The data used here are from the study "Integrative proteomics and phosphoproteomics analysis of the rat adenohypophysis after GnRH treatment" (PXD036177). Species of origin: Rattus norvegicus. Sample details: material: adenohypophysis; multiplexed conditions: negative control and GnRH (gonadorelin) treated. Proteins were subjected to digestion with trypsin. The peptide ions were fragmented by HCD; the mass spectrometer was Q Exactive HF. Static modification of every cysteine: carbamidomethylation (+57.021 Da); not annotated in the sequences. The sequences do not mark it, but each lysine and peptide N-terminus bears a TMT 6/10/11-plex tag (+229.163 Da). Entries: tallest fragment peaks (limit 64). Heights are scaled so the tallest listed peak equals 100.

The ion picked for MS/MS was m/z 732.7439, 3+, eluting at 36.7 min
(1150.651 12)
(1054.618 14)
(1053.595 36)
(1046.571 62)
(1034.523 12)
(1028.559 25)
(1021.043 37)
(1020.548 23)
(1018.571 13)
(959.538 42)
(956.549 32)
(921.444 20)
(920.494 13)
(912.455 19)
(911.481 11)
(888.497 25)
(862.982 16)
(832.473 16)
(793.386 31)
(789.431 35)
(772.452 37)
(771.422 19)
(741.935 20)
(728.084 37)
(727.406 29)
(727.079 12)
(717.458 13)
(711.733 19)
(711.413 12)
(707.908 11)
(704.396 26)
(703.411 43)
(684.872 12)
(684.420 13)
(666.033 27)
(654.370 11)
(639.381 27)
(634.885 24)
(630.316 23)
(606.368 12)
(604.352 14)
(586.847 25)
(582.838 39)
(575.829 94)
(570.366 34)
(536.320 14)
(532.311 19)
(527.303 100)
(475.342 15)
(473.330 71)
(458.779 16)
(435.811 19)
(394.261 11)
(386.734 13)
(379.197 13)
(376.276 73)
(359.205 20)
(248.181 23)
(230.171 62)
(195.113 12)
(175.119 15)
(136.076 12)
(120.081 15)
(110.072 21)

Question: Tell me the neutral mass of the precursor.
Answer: The neutral mass is 2195.210 Da, from (m/z − 1.00728) × 3.

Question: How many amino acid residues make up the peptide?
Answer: Its length is 19 residues.

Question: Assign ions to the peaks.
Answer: 376.276 y(1), 473.330 y(2), 386.734 y(5)^2+, 956.549 y(7), 1053.595 y(8), 527.303 y(8)^2+, 1150.651 y(9), 575.829 y(9)^2+, 704.396 y(12)^2+, 789.431 b(7), 888.497 b(8), 959.538 b(9), 1046.571 b(10), 771.422 b(7)-H2O, 1028.559 b(10)-H2O, 1018.571 a(10), 195.113 internal-PP, 379.197 internal-SPPP, 230.171 cleaved tag

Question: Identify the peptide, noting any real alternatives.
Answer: ALSSGGSVASPPPSPAMPK
Posterior probability: 0.99

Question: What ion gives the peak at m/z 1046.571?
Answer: The identity of the m/z 1046.571 peak is b(10): the first 10 residues (ALSSGGSVAS), charge 1+.

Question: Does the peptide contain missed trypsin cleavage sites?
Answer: No site was missed.

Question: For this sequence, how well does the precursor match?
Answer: Theoretical m/z 732.7415; mass error +3.3 ppm.

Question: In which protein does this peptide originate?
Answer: GRB10 interacting GYF protein 1 (Gigyf1, A0ABK0LD97), residues 15 to 33.